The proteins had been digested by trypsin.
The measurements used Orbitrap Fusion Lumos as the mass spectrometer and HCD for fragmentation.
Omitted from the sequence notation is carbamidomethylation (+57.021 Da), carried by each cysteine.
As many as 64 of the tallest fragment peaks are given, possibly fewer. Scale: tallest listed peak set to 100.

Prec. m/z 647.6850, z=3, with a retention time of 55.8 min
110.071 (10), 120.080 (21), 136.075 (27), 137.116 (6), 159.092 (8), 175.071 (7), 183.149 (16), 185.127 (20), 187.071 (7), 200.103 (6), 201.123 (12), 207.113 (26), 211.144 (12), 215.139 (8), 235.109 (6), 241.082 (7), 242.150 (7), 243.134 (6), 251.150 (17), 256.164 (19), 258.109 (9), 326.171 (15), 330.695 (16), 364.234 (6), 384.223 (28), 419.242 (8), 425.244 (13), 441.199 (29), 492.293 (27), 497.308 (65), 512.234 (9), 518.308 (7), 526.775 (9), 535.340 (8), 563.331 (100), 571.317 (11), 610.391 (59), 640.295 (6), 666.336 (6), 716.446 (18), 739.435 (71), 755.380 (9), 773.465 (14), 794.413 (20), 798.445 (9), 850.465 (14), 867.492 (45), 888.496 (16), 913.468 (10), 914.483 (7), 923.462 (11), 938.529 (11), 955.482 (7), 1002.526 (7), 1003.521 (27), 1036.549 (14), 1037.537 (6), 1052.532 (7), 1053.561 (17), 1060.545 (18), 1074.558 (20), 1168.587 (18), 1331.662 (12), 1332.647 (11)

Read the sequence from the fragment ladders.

The precursor at m/z 647.6850, charge 3+, has a neutral mass of 1940.033 Da.

Start at 19.018 (water plus a proton) and follow the y series from the C-terminus:
y1 185.127: +166.109 = R(+10.01)
y2 256.164: +71.037 = A
y3 384.223: +128.059 = Q
y4 497.308: +113.085 = L/I
y5 610.391: +113.083 = L/I
y6 739.435: +129.044 = E
y7 867.492: +128.057 = Q
y8 938.529: +71.037 = A
y9 1053.561: +115.032 = D
y10 1168.587: +115.026 = D
How far from the last y ion to MH+? 772.45 = a gap that this step does not resolve

Stepping through the b ions from the N-terminus, beginning from a proton (1.007):
b2 251.150: +250.143 = a gap that could be H + L/I
b3 364.234: +113.084 = L/I
b4 492.293: +128.059 = Q
b5 563.331: +71.038 = A
b7 773.465: +210.134 = a gap that could be L/I + P
b8 888.496: +115.031 = D
b9 1003.521: +115.025 = D
b10 1074.558: +71.037 = A
b12 1331.662: +257.104 = a gap that could be A + W, or E + Q

Putting the steps together: (250.143 Da)LQA(210.134 Da)DDAQELLQAR(+10.01). This is not a full sequence. Read L as L or I.

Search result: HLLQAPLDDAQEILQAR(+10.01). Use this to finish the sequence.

Gap 250.143 -> HL (250.143)
Gap 210.134 -> PL (210.137)
Total: 1940.035 Da calculated, 1940.033 Da from the precursor.

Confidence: secure, 99%
Annotated peaks:
110.071,imm H
183.149,PL-CO internal
185.127,y1
187.071,DA internal
200.103,QA internal
211.144,PL internal
215.139,EI-CO internal
242.150,LQ internal
243.134,EI internal
251.150,b2
256.164,y2
258.109,QE internal
326.171,PLD internal
330.695,b6 2+
364.234,b3
384.223,y3
425.244,y7-H2O 2+
441.199,PLDD internal
492.293,b4
497.308,y4
512.234,PLDDA internal
563.331,b5
610.391,y5
640.295,PLDDAQ internal
666.336,b12 2+
739.435,y6
773.465,b7
850.465,y7-NH3
867.492,y7
888.496,b8
938.529,y8
1003.521,b9
1053.561,y9
1074.558,b10
1168.587,y10
1331.662,b12